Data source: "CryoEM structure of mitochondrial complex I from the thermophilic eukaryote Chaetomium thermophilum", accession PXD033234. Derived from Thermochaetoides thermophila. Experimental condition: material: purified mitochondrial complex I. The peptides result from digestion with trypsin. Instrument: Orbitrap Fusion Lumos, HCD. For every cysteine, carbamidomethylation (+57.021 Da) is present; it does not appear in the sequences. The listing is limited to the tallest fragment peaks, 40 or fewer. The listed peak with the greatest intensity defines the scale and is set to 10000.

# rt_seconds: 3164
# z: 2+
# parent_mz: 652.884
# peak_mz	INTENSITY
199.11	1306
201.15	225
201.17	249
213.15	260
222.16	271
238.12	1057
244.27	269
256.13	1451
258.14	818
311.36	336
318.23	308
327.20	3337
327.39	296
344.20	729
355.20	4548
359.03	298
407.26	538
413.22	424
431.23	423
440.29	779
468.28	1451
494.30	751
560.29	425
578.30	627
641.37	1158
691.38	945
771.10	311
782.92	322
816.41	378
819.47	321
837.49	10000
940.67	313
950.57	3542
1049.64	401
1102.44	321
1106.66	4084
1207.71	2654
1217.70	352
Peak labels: 199.11 [b2]; 238.12 [b3-H2O]; 256.13 [b3]; 258.14 [int. TGV]; 327.20 [a4]; 344.20 [int. PVF]; 355.20 [b4]; 407.26 [y3]; 431.23 [int. PVFS]; 440.29 [a5]; 468.28 [b5]; 494.30 [y4]; 578.30 [int. PVFSF]; 641.37 [y5]; 691.38 [int. PVFSFL]; 819.47 [y7-H2O]; 837.49 [y7]; 950.57 [y8]; 1049.64 [y9]; 1106.66 [y10]; 1207.71 [y11]
Peptide candidates: {"PTGVIPVFSFLK": "99%"}
Monoisotopic mass: 1303.7540 Da
Share of listed intensity explained: 88%
Backbone bonds with an ion: 8 of 11
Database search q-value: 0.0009
Observed mass: 1303.753 Da
Order taken from the database: P6-V7, F10-K12